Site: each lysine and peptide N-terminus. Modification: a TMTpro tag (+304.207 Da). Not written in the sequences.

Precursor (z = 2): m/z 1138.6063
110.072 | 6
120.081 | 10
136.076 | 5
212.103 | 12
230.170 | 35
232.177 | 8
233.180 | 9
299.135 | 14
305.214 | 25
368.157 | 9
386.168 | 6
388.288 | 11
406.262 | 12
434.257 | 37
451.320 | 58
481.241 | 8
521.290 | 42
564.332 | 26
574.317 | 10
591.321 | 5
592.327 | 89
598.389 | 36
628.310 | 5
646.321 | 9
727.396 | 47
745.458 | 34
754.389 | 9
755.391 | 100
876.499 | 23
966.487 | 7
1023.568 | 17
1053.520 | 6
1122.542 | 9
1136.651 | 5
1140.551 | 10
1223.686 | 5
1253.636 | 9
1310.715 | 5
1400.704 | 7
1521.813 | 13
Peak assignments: 120.081 (immonium F) | 136.076 (immonium Y) | 212.103 (internal PN) | 299.135 (internal PNS) | 305.214 (whole tag) | 386.168 (internal PNSS) | 406.262 (a1) | 434.257 (b1) | 451.320 (y1) | 521.290 (b2) | 564.332 (a3) | 574.317 (b3-H2O) | 592.327 (b3) | 598.389 (y2) | 646.321 (internal PNSSLF) | 727.396 (a4) | 745.458 (y3) | 755.391 (b4) | 876.499 (y4) | 966.487 (b6) | 1023.568 (y5) | 1053.520 (b7) | 1122.542 (b8-H2O) | 1136.651 (y6) | 1140.551 (b8) | 1223.686 (y7) | 1253.636 (b9) | 1310.715 (y8) | 1400.704 (b10) | 1521.813 (y10)
Best hit: ESAYPNSSLFMFFK [confident]
PTMs: only the fixed ones
Precursor error: +6.0 ppm
Share of listed intensity explained: 87%
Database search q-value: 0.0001
Protein match: Tetratricopeptide repeat protein 39C (Ttc39c, Q8VE09)
Protein positions: 305-318

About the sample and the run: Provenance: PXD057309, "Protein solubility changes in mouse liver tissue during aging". The sample was obtained from Mus musculus. The study examines how protein solubility changes in mouse liver with age, profiling soluble and insoluble (insolubilome) protein fractions. Liver tissue fractions from mice of different ages were TMT 18-plex labelled, pooled and fractionated, so each run holds all conditions. Sample details: run type: fraction series; material: liver; fraction: 15. enzyme=trypsin. Fragmentation was carried out by HCD, with Orbitrap Exploris 480 as the instrument.